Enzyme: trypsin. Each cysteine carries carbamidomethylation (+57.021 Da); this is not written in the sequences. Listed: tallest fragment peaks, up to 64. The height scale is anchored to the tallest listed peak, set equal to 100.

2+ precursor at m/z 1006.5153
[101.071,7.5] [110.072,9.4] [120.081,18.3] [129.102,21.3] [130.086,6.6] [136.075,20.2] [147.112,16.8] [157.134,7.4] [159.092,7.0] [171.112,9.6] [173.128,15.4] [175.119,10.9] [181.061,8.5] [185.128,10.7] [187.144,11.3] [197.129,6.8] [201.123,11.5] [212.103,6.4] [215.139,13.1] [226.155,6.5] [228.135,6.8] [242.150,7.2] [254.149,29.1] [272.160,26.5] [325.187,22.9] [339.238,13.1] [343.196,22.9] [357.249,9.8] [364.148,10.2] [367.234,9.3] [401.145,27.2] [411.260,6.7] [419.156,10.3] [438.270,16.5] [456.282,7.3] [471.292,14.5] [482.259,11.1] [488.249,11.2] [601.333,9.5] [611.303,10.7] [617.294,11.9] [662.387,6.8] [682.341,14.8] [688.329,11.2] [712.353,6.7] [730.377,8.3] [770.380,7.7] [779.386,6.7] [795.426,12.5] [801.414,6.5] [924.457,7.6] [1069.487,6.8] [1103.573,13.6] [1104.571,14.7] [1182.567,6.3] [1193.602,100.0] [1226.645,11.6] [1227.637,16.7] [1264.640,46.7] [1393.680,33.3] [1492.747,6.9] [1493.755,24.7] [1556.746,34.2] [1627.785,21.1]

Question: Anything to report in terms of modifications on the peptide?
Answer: None.

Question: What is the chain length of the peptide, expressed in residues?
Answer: The peptide is 19 residues long.

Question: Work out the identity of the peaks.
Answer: y(1) at 147.11; y(4) at 482.26; y(5) at 611.30; y(6) at 682.34; y(7) at 795.43; y(8) at 924.46; y(11) at 1193.60; y(12) at 1264.64; y(13) at 1393.68; y(14) at 1556.75; y(15) at 1627.79; b(2) at 171.11; b(3) at 272.16; b(5) at 456.28; y(1)-H2O at 129.10; y(1)-NH3 at 130.09; b(3)-H2O at 254.15; b(4)-H2O at 367.23; b(5)-H2O at 438.27; b(6)-H2O at 601.33; b(7)-H2O at 730.38; b(8)-H2O at 801.41; IA-CO internal at 157.13; IA internal at 185.13; TI-CO internal at 187.14; TI-H2O internal at 197.13; TI internal at 215.14; GTIA internal at 343.20; AYE internal at 364.15; immonium F at 120.08; immonium Y at 136.08

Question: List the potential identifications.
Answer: LGTIAYEAPTAELAEFTSK (confidence 99%)

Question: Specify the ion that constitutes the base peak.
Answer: The signal at m/z 1193.602 is annotated y(11): the last 11 residues (PTAELAEFTSK), charge 1+.